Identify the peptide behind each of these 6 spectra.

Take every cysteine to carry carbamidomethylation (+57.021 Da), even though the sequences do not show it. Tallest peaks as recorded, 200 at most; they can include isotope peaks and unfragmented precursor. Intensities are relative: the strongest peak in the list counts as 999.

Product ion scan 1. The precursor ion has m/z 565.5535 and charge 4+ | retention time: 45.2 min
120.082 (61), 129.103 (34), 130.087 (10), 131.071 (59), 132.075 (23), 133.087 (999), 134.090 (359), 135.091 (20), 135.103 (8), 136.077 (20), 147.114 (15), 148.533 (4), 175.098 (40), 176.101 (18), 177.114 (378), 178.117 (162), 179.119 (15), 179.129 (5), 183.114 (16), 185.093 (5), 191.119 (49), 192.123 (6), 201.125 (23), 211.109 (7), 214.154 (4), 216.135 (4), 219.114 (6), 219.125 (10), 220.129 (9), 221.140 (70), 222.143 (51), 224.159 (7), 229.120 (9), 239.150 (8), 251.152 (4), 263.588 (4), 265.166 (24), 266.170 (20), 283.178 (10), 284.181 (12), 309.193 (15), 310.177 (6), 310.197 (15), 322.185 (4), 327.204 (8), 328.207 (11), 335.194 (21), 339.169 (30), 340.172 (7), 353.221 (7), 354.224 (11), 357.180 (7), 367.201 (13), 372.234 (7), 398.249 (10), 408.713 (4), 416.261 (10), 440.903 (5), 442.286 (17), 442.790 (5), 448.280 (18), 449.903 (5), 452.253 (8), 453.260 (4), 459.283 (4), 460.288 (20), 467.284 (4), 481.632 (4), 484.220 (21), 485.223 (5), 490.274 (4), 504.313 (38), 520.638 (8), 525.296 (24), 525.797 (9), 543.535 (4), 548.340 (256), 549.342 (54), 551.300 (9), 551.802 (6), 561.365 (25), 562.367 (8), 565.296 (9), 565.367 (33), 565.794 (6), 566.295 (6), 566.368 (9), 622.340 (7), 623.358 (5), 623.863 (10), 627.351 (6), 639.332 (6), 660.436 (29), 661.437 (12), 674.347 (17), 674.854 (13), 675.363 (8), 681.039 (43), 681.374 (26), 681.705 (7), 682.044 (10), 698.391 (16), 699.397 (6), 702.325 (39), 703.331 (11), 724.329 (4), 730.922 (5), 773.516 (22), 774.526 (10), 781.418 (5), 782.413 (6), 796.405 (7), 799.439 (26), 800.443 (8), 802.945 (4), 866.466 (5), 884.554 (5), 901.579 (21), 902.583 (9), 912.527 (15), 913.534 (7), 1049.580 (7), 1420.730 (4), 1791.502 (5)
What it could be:
- AFPRDDPSKPVHLTAFIGYK: good
Theoretical neutral mass: 2258.1848 Da | Intensity explained: 14% | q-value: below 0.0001 | Source protein: 60S ribosomal protein L3 (LOC113506956, A0A7E5WYP5) | Order not fixed by the main ion series: A1-F2, P3-D6, S8-K9, P10-V11, F16-I17
Peak labels:
mz,ion
147.114,y1
310.177,y2
367.201,y3
627.351,y5
698.391,y6
799.439,y7
912.527,y8
1049.580,y9
525.296,y9(2+)
623.358,y11(2+)
730.922,y13(2+)
681.039,y18(3+)
219.114,b2
702.325,b6
674.347,b12(2+)
449.903,b12(3+)
781.418,b14(2+)
129.103,y1-H2O
130.087,y1-NH3
782.413,y7-NH3
191.119,a2
120.082,imm(F)
136.077,imm(Y)
192.123,a2 iso1
525.797,y9(2+) iso1
674.854,b12(2+) iso1
681.374,y18(3+) iso1
681.705,y18(3+) iso2
682.044,y18(3+) iso3
699.397,y6 iso1
703.331,b6 iso1
800.443,y7 iso1
913.534,y8 iso1

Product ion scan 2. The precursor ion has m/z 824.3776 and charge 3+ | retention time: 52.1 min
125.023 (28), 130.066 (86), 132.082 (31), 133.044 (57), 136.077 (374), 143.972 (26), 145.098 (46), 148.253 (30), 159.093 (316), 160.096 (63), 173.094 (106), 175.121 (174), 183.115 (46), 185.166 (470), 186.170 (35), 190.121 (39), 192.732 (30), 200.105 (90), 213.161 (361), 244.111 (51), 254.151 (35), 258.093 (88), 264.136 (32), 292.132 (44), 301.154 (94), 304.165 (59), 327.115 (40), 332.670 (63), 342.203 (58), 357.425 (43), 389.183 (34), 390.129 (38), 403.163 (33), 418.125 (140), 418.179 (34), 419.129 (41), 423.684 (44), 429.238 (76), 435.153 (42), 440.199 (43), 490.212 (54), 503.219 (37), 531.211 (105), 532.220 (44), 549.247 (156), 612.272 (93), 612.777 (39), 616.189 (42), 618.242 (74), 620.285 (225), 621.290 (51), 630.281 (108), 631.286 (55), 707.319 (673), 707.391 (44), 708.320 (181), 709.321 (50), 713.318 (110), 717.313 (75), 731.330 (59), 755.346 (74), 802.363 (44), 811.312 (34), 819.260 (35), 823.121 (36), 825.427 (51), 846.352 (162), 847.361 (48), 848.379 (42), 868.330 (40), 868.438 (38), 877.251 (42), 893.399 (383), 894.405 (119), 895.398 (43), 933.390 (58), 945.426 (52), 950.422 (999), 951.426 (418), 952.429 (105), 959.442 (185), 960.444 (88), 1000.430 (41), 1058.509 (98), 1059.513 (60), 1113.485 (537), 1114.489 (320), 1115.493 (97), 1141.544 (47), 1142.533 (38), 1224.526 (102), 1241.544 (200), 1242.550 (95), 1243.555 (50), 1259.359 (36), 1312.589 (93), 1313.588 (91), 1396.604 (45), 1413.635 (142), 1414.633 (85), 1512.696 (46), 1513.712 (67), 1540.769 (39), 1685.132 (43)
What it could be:
- LVESPCCIVTAQYGWSANMER: firm
Theoretical neutral mass: 2470.1079 Da | Intensity explained: 83% | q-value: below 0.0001 | Source protein: Heat shock protein 83 (LOC113496266, A0A7E5VSK5) | Order not fixed by the main ion series: L1-V2, P5-C7, N18-M19
Peak labels:
mz,ion
175.121,y1
304.165,y2
549.247,y4
620.285,y5
707.319,y6
893.399,y7
950.422,y8
1113.485,y9
1241.544,y10
1312.589,y11
1413.635,y12
1512.696,y13
213.161,b2
342.203,b3
429.238,b4
846.352,b7
959.442,b8
1058.509,b9
418.179,y3-NH3
933.390,y8-NH3
1224.526,y10-NH3
612.272,y10-H2O(2+)
1396.604,y12-NH3
1141.544,b10-H2O
185.166,a2
145.098,int. TA-CO
173.094,int. TA
200.105,int. AQ
244.111,int. GW
258.093,int. PC
264.136,int. QY-CO
292.132,int. QY
301.154,int. TAQ
418.125,int. PCC
531.211,int. PCCI
630.281,int. PCCIV
731.330,int. PCCIVT
133.044,imm(C(cam))
136.077,imm(Y)
159.093,imm(W)
160.096,imm(W) iso1
186.170,a2 iso1
419.129,int. PCC iso1
612.777,y10-H2O(2+) iso1
621.290,y5 iso1
631.286,int. PCCIV iso1
708.320,y6 iso1
709.321,y6 iso2
847.361,b7 iso1
894.405,y7 iso1
951.426,y8 iso1
952.429,y8 iso2
960.444,b8 iso1
1059.513,b9 iso1
1114.489,y9 iso1
1115.493,y9 iso2
1242.550,y10 iso1
1243.555,y10 iso2
1313.588,y11 iso1
1414.633,y12 iso1
1513.712,y13 iso1

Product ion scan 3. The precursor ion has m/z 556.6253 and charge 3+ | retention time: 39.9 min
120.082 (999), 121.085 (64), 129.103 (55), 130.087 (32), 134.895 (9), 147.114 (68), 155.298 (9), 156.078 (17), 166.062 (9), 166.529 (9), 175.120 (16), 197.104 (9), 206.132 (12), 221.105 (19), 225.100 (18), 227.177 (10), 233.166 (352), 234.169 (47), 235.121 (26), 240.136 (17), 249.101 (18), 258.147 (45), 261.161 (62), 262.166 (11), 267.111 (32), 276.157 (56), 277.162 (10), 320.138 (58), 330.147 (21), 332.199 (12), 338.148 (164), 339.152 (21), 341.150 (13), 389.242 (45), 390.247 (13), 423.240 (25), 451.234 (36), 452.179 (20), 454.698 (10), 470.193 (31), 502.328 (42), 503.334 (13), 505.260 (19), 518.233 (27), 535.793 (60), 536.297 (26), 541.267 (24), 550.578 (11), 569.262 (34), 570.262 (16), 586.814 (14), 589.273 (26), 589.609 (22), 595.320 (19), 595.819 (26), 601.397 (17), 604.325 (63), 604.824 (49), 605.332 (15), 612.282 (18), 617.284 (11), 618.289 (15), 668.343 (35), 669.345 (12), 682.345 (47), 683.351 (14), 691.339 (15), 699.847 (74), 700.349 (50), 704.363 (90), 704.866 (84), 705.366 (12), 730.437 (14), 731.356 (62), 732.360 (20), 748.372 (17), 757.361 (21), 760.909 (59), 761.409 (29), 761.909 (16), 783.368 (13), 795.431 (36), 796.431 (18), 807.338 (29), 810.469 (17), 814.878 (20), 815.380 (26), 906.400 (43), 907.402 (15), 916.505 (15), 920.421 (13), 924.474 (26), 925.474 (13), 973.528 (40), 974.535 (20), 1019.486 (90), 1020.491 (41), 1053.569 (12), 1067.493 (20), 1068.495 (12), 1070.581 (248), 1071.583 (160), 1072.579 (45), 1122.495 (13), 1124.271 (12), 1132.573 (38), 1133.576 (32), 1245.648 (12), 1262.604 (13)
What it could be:
- FLAEHPGGEEVLLEK: firm
Theoretical neutral mass: 1666.8566 Da | Intensity explained: 73% | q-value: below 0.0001 | Source protein: Cytochrome b5 (LOC113493705, A0A7E5VGQ9) | Order not fixed by the main ion series: G8-E9
Peak labels:
mz,ion
147.114,y1
276.157,y2
389.242,y3
502.328,y4
601.397,y5
730.437,y6
916.505,y8
973.528,y9
1070.581,y10
535.793,y10(2+)
604.325,y11(2+)
704.363,y13(2+)
760.909,y14(2+)
261.161,b2
332.199,b3
1067.493,b10
129.103,y1-H2O
130.087,y1-NH3
258.147,y2-H2O
595.320,y11-H2O(2+)
233.166,a2
227.177,int. LL
235.121,int. HP
249.101,int. EH-H2O
267.111,int. EH
320.138,int. AEH-H2O
338.148,int. AEH
341.150,int. PGGE
451.234,int. LAEH
470.193,int. PGGEE
569.262,int. PGGEEV
120.082,imm(F)
121.085,imm(F) iso1
234.169,a2 iso1
262.166,b2 iso1
277.162,y2 iso1
339.152,int. AEH iso1
390.247,y3 iso1
503.334,y4 iso1
536.297,y10(2+) iso1
570.262,int. PGGEEV iso1
595.819,y11-H2O(2+) iso1
604.824,y11(2+) iso1
704.866,y13(2+) iso1
705.366,y13(2+) iso2
761.409,y14(2+) iso1
761.909,y14(2+) iso2
974.535,y9 iso1
1068.495,b10 iso1
1071.583,y10 iso1
1072.579,y10 iso2

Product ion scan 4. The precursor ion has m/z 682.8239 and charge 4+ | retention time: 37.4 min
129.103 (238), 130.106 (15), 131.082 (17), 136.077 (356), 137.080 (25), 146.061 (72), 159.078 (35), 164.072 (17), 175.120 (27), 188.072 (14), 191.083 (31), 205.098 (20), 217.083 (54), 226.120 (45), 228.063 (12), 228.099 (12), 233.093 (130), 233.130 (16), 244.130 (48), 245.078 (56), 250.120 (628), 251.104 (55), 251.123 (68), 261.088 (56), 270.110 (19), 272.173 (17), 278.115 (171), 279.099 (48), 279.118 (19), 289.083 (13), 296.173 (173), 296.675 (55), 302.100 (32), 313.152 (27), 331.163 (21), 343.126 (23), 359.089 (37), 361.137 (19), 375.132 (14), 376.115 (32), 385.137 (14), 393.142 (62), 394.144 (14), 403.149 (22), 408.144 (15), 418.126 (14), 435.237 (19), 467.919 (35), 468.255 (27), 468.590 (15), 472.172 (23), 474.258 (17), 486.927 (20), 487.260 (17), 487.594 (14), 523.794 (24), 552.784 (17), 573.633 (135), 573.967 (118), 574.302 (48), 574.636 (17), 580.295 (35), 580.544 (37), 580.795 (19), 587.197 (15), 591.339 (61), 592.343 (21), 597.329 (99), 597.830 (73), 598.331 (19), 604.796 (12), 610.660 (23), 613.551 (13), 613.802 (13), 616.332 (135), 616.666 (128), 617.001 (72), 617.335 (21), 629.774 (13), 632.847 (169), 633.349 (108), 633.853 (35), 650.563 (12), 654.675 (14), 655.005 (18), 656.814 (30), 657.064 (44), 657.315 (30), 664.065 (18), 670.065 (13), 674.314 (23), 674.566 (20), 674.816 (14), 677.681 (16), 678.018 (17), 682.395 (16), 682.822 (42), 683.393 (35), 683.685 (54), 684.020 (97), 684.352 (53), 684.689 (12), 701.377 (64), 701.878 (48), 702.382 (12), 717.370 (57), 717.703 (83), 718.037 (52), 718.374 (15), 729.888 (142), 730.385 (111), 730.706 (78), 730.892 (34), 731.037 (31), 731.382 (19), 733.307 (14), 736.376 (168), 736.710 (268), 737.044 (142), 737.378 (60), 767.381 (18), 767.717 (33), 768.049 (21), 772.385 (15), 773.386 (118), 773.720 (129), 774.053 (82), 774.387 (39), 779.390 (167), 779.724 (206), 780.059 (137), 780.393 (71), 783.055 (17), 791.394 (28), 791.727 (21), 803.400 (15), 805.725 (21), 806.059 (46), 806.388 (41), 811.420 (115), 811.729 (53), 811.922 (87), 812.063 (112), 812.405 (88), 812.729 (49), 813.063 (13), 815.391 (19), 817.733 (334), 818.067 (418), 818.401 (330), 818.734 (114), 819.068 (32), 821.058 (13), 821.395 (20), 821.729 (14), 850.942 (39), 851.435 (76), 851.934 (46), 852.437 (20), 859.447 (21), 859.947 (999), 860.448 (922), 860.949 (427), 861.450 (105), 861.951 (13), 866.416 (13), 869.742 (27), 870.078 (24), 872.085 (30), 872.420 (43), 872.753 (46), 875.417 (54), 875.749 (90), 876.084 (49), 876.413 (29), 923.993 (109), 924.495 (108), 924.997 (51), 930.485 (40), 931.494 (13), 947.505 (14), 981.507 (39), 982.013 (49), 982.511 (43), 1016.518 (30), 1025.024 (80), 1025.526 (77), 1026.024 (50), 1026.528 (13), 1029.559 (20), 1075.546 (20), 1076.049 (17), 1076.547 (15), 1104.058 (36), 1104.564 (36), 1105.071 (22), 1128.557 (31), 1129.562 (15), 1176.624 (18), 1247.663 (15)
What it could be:
- NYDEGTSDKPYGHAFVAGIDRYPR: firm
Theoretical neutral mass: 2727.2677 Da | Intensity explained: 78% | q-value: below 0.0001 | Source protein: 60S ribosomal protein L27 (LOC113502118, A0A7E5WF28) | Order not fixed by the main ion series: A17-D20
Peak labels:
mz,ion
175.120,y1
272.173,y2
435.237,y3
591.339,y4
296.173,y4(2+)
947.505,y8
474.258,y8(2+)
523.794,y9(2+)
597.329,y10(2+)
632.847,y11(2+)
701.377,y12(2+)
467.919,y12(3+)
729.888,y13(2+)
486.927,y13(3+)
811.420,y14(2+)
859.947,y15(2+)
573.633,y15(3+)
923.993,y16(2+)
616.332,y16(3+)
981.507,y17(2+)
654.675,y17(3+)
1025.024,y18(2+)
1075.546,y19(2+)
717.370,y19(3+)
1104.058,y20(2+)
736.376,y20(3+)
779.390,y21(3+)
817.733,y22(3+)
613.551,y22(4+)
872.085,y23(3+)
278.115,b2
393.142,b3
859.447,y7-NH3
930.485,y8-NH3
1029.559,y9-NH3
1176.624,y10-NH3
1247.663,y11-NH3
850.942,y15-H2O(2+)
851.435,y15-NH3(2+)
1016.518,y18-NH3(2+)
261.088,b2-NH3
375.132,b3-H2O
376.115,b3-NH3
250.120,a2
131.082,int. GT-CO
159.078,int. GT
217.083,int. DE-CO
244.130,int. DK
245.078,int. DE
251.104,int. YD-CO
279.099,int. YD
302.100,int. DEG
313.152,int. SDK-H2O
331.163,int. SDK
361.137,int. GTSD
403.149,int. DEGT
408.144,int. YDE
136.077,imm(Y)
137.080,imm(Y) iso1
251.123,a2 iso1
279.118,b2 iso1
296.675,y4(2+) iso1
394.144,b3 iso1
468.255,y12(3+) iso1
468.590,y12(3+) iso2
487.260,y13(3+) iso1
487.594,y13(3+) iso2
573.967,y15(3+) iso1
574.302,y15(3+) iso2
574.636,y15(3+) iso3
592.343,y4 iso1
597.830,y10(2+) iso1
598.331,y10(2+) iso2
613.802,y22(4+) iso1
616.666,y16(3+) iso1
617.001,y16(3+) iso2
617.335,y16(3+) iso3
633.349,y11(2+) iso1
633.853,y11(2+) iso2
655.005,y17(3+) iso1
701.878,y12(2+) iso1
702.382,y12(2+) iso2
717.703,y19(3+) iso1
718.037,y19(3+) iso2
718.374,y19(3+) iso3
730.385,y13(2+) iso1
730.892,y13(2+) iso2
736.710,y20(3+) iso1
737.044,y20(3+) iso2
737.378,y20(3+) iso3
779.724,y21(3+) iso1
780.059,y21(3+) iso2
780.393,y21(3+) iso3
811.922,y14(2+) iso1
818.067,y22(3+) iso1
818.401,y22(3+) iso2
818.734,y22(3+) iso3
851.934,y15-NH3(2+) iso1
852.437,y15-NH3(2+) iso2
860.448,y15(2+) iso1
860.949,y15(2+) iso2
861.450,y15(2+) iso3
872.420,y23(3+) iso1
872.753,y23(3+) iso2
924.495,y16(2+) iso1
924.997,y16(2+) iso2
931.494,y8-NH3 iso1
982.013,y17(2+) iso1
982.511,y17(2+) iso2
1025.526,y18(2+) iso1
1026.024,y18(2+) iso2
1026.528,y18(2+) iso3
1076.049,y19(2+) iso1
1076.547,y19(2+) iso2
1104.564,y20(2+) iso1
1105.071,y20(2+) iso2

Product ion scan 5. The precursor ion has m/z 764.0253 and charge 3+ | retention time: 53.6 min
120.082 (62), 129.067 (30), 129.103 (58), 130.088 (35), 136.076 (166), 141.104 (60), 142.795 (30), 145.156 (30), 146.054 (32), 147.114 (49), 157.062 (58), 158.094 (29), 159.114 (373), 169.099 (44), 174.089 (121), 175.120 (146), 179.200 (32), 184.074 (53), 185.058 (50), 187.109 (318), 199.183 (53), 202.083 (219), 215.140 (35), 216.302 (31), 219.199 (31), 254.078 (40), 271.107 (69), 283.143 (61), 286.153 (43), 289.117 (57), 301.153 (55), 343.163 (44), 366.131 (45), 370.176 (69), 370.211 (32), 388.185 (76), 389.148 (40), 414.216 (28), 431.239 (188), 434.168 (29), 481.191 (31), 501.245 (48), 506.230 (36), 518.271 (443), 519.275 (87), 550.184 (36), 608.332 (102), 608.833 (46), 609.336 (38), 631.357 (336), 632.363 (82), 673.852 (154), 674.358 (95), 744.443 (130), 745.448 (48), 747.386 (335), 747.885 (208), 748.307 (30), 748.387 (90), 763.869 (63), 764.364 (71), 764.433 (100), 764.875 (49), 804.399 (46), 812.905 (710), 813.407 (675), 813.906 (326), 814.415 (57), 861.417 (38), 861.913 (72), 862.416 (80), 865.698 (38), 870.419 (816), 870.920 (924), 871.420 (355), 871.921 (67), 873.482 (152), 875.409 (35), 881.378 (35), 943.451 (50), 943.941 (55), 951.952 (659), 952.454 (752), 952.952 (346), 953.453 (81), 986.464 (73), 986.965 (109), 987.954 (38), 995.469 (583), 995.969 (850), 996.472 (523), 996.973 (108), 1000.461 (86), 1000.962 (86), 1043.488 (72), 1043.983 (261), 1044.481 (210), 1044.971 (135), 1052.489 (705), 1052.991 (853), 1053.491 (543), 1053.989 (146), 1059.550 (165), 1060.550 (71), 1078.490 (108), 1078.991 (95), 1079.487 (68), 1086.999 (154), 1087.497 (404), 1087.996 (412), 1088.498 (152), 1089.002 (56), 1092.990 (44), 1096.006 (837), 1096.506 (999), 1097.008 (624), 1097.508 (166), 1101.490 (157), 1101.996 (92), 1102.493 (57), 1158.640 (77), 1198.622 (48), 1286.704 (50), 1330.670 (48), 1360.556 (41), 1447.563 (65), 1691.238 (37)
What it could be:
- VSNSYDMFMRGEEILSGAQR: firm
Theoretical neutral mass: 2289.0518 Da | Intensity explained: 88% | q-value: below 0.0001 | Order not fixed by the main ion series: G11-E12, G17-Q19
Peak labels:
mz,ion
175.120,y1
431.239,y4
518.271,y5
631.357,y6
744.443,y7
873.482,y8
1059.550,y10
608.332,y11(2+)
673.852,y12(2+)
747.386,y13(2+)
812.905,y14(2+)
870.419,y15(2+)
951.952,y16(2+)
995.469,y17(2+)
1052.489,y18(2+)
1096.006,y19(2+)
187.109,b2
301.153,b3
388.185,b4
158.094,y1-NH3
286.153,y2-NH3
414.216,y4-NH3
501.245,y5-NH3
1198.622,y11-NH3
804.399,y14-NH3(2+)
861.417,y15-H2O(2+)
861.913,y15-NH3(2+)
986.464,y17-H2O(2+)
1043.488,y18-H2O(2+)
1043.983,y18-NH3(2+)
1086.999,y19-H2O(2+)
1087.497,y19-NH3(2+)
169.099,b2-H2O
283.143,b3-H2O
370.176,b4-H2O
159.114,a2
129.067,int. GA
174.089,int. SN-CO
184.074,int. SN-H2O
202.083,int. SN
271.107,int. SNS-H2O
289.117,int. SNS
366.131,int. SYD
120.082,imm(F)
136.076,imm(Y)
519.275,y5 iso1
608.833,y11(2+) iso1
609.336,y11(2+) iso2
632.363,y6 iso1
674.358,y12(2+) iso1
745.448,y7 iso1
747.885,y13(2+) iso1
748.387,y13(2+) iso2
813.407,y14(2+) iso1
813.906,y14(2+) iso2
814.415,y14(2+) iso3
862.416,y15-NH3(2+) iso1
870.920,y15(2+) iso1
871.420,y15(2+) iso2
871.921,y15(2+) iso3
952.454,y16(2+) iso1
952.952,y16(2+) iso2
953.453,y16(2+) iso3
986.965,y17-H2O(2+) iso1
995.969,y17(2+) iso1
996.472,y17(2+) iso2
996.973,y17(2+) iso3
1044.481,y18-NH3(2+) iso1
1052.991,y18(2+) iso1
1053.491,y18(2+) iso2
1053.989,y18(2+) iso3
1060.550,y10 iso1
1087.996,y19-NH3(2+) iso1
1088.498,y19-NH3(2+) iso2
1089.002,y19-NH3(2+) iso3
1096.506,y19(2+) iso1
1097.008,y19(2+) iso2
1097.508,y19(2+) iso3

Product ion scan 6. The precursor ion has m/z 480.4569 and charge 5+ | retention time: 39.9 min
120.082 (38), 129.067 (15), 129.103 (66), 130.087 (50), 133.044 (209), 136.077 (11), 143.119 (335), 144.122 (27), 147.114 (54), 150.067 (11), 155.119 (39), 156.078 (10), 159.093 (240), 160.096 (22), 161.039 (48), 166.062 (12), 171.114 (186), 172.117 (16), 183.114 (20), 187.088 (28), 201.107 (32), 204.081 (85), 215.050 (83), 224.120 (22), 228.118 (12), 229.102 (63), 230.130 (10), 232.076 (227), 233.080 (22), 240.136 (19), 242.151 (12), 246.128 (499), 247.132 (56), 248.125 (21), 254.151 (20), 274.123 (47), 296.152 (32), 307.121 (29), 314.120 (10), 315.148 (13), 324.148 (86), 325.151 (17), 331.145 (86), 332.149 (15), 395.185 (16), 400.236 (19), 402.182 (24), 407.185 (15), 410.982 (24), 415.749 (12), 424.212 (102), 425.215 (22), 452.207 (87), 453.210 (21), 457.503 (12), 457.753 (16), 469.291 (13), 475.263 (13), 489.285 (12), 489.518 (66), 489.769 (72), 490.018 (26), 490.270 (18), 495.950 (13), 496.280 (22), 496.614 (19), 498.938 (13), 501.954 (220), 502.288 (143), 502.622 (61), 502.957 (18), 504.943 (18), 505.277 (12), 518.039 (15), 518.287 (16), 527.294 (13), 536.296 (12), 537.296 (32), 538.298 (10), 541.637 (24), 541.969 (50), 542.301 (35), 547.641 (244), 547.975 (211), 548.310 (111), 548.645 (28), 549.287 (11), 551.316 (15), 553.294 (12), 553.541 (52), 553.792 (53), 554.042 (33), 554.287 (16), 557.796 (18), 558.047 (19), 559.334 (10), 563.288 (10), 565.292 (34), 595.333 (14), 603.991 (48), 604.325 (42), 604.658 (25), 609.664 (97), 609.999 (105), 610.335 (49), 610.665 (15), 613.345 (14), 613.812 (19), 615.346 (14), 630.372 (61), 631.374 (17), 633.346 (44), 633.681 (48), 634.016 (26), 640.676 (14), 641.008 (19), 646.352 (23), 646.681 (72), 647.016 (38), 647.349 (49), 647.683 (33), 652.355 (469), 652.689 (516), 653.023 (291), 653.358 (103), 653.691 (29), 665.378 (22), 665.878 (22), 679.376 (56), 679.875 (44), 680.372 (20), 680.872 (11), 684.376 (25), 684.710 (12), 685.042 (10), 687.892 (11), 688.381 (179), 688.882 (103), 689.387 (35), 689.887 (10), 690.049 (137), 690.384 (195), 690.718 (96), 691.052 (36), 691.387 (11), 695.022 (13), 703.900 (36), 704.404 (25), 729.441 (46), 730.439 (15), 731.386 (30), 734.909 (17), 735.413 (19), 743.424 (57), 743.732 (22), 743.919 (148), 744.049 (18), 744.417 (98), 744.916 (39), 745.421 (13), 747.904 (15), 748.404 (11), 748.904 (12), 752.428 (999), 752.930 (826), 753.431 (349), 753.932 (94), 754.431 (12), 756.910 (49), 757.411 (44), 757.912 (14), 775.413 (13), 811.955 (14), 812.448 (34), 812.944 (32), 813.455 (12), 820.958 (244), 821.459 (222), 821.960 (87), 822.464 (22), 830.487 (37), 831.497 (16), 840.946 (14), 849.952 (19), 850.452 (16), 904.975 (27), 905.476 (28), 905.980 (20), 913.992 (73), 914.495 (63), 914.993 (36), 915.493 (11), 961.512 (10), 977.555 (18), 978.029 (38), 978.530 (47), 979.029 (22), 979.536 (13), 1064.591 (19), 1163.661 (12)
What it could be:
- VACIGAWHPSRVSFTVARAGQK: firm
Theoretical neutral mass: 2397.2488 Da | Intensity explained: 77% | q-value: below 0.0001 | Source protein: 60S ribosomal protein L3 (LOC113506956, A0A7E5WYP5) | Order not fixed by the main ion series: V1-A2, S10-R11, R18-Q21
Peak labels:
mz,ion
147.114,y1
559.334,y5
630.372,y6
729.441,y7
830.487,y8
415.749,y8(2+)
977.555,y9
489.285,y9(2+)
1064.591,y10
1163.661,y11
703.900,y13(2+)
752.428,y14(2+)
501.954,y14(3+)
820.958,y15(2+)
547.641,y15(3+)
913.992,y16(2+)
609.664,y16(3+)
633.346,y17(3+)
978.029,y18(2+)
652.355,y18(3+)
690.049,y19(3+)
171.114,b2
331.145,b3
129.103,y1-H2O
130.087,y1-NH3
613.345,y6-NH3
743.424,y14-H2O(2+)
743.919,y14-NH3(2+)
811.955,y15-H2O(2+)
812.448,y15-NH3(2+)
143.119,a2
129.067,int. GA
204.081,int. AC-CO
232.076,int. AC
242.151,int. IGA
246.128,int. CI-CO
274.123,int. CI
296.152,int. WH-CO
315.148,int. GAW
324.148,int. WH
395.185,int. AWH
402.182,int. ACIG
452.207,int. GAWH
527.294,int. PSRVS
120.082,imm(F)
133.044,imm(C(cam))
159.093,imm(W)
144.122,a2 iso1
160.096,imm(W) iso1
172.117,b2 iso1
233.080,int. AC iso1
247.132,int. CI-CO iso1
325.151,int. WH iso1
332.149,b3 iso1
453.210,int. GAWH iso1
502.288,y14(3+) iso1
502.622,y14(3+) iso2
502.957,y14(3+) iso3
547.975,y15(3+) iso1
548.310,y15(3+) iso2
548.645,y15(3+) iso3
609.999,y16(3+) iso1
610.335,y16(3+) iso2
610.665,y16(3+) iso3
631.374,y6 iso1
633.681,y17(3+) iso1
634.016,y17(3+) iso2
652.689,y18(3+) iso1
653.023,y18(3+) iso2
653.358,y18(3+) iso3
690.384,y19(3+) iso1
690.718,y19(3+) iso2
691.052,y19(3+) iso3
704.404,y13(2+) iso1
730.439,y7 iso1
744.417,y14-NH3(2+) iso1
744.916,y14-NH3(2+) iso2
745.421,y14-NH3(2+) iso3
752.930,y14(2+) iso1
753.431,y14(2+) iso2
753.932,y14(2+) iso3
812.944,y15-NH3(2+) iso1
821.459,y15(2+) iso1
821.960,y15(2+) iso2
822.464,y15(2+) iso3
831.497,y8 iso1
914.495,y16(2+) iso1
914.993,y16(2+) iso2
915.493,y16(2+) iso3
978.530,y18(2+) iso1
979.029,y18(2+) iso2
979.536,y18(2+) iso3

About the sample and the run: The sample comes from Trichoplusia ni. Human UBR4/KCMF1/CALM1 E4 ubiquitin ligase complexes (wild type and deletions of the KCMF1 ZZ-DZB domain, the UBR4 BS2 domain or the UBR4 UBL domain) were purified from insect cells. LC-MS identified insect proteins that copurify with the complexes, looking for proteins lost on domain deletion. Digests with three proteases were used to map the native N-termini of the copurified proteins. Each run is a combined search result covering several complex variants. Recorded for this sample: strain: High Five cells; material: purified recombinant human UBR4/KCMF1/CALM1 complex with copurified insect proteins; extract: HisTrap affinity and size-exclusion purification. Digestion: trypsin. For these measurements the instrument was Orbitrap Exploris 480 and fragmentation was done by HCD.